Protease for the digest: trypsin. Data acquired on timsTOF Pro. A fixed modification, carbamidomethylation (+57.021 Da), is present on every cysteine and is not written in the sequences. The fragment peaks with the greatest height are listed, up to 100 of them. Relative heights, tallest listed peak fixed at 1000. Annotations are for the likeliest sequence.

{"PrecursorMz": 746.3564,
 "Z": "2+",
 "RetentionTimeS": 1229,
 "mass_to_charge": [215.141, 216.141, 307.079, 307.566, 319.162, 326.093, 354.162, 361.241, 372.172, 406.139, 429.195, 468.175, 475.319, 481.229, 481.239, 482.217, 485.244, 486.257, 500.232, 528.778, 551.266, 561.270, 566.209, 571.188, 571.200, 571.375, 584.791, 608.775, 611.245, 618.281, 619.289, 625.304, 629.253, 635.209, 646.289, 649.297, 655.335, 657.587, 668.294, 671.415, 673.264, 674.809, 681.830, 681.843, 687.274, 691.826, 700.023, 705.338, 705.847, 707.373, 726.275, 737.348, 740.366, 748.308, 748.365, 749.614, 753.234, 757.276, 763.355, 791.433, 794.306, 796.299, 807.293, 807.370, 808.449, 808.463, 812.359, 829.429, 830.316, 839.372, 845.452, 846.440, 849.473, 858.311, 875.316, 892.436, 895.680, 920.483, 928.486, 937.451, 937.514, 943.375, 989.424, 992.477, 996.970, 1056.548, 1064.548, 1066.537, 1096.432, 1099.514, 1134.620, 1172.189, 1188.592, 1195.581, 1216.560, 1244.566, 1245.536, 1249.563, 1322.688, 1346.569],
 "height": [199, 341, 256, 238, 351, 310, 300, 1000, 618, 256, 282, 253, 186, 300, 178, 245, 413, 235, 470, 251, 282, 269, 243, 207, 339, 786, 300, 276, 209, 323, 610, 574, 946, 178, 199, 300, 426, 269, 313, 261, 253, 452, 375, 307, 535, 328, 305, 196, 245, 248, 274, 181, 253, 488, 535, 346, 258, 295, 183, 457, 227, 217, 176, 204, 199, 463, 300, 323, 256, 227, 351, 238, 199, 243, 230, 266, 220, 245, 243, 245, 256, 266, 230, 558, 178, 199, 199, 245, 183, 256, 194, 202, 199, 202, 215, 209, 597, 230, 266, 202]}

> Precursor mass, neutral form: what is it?
Using (m/z − 1.00728) × 2, the mass is 1490.698 Da.

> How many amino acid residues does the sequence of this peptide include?
It has 12 residues.

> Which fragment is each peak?
* 361.24 = y3 +ITK
* 571.38 = y5 +PI
* 845.45 = y7 +CN
* 992.48 = y8 +M(ox)
* 1249.56 = y10 +EQ
* 625.30 = y10++
* 681.84 = y11++ +L
* 372.17 = b3 +ELE
* 500.23 = b4 +Q
* 807.29 = b6 +M(ox)C
* 1244.57 = b10
* 928.49 = y8-CH4SO
* 1056.55 = y9-CH4SO
* 354.16 = b3-H2O
* 482.22 = b4-H2O
* 629.25 = b5-H2O
* 215.14 = a2
* 1216.56 = a10
* 737.35 = prec-H2O++

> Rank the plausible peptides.
ELEQM(ox)CNPIITK (almost certain)

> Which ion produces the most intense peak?
m/z 361.241 is identified as y3, representing the last 3 residues (ITK), charge 1+.

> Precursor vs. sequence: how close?
The calculated m/z is 746.3627, so the error is -8.5 ppm.

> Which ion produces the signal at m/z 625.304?
The annotation at m/z 625.304 is y10++, which stands for the last 10 residues (EQMCNPIITK), charge 2+.

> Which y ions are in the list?
y3, y5, y7, y8, y10 and y11.